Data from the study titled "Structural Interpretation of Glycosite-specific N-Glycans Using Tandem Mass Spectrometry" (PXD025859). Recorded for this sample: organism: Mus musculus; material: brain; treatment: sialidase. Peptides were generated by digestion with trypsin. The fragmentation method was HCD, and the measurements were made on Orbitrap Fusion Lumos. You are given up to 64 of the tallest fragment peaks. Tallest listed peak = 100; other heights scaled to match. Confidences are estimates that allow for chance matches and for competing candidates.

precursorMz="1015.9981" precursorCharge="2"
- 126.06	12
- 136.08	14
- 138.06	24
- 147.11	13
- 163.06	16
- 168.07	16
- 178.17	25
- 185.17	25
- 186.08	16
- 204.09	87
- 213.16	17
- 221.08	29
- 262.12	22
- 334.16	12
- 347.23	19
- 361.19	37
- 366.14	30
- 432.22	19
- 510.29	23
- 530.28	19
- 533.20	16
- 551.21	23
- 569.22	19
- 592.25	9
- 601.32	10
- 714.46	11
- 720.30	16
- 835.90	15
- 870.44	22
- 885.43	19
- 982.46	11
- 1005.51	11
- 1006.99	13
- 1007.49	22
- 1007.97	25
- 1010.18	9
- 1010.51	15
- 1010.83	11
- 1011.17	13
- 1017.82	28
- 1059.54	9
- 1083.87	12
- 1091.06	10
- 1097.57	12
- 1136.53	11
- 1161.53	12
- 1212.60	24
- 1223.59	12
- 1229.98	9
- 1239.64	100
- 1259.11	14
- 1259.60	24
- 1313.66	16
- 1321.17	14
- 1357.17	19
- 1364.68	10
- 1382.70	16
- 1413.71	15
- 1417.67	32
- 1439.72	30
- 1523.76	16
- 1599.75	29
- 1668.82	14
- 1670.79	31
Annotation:
ion	m/z
y1+ +K	147.11
y3+ +SL	347.23
y4+ +Y	510.29
y7+ +C[Carbamidomethyl]SI	870.44
y9+ +NI	1097.57
y10+ +D	1212.60
y12+ +GL	1382.70
y13+ +G	1439.72
y14+ +C[Carbamidomethyl]	1599.75
y15+ +A	1670.79
y15++	835.90
y16++ +V	885.43
b2+ +NF	262.12
b3+ +V	361.19
b4+ +A	432.22
b5+ +C[Carbamidomethyl]	592.25
b11+	1161.53
y12-H2O+	1364.68
imm. Y	136.08
Ranked matches:
#1 NFVAC[Carbamidomethyl]GGLDNIC[Carbamidomethyl]SIYSLK (confident)
Mass error: +10.6 ppm
Share of listed intensity explained: 29%
Precursor neutral mass: 2029.982 Da
Order not fixed by the main ion series: N1-F2, G7-L8, N10-I11, C12-I14, S16-L17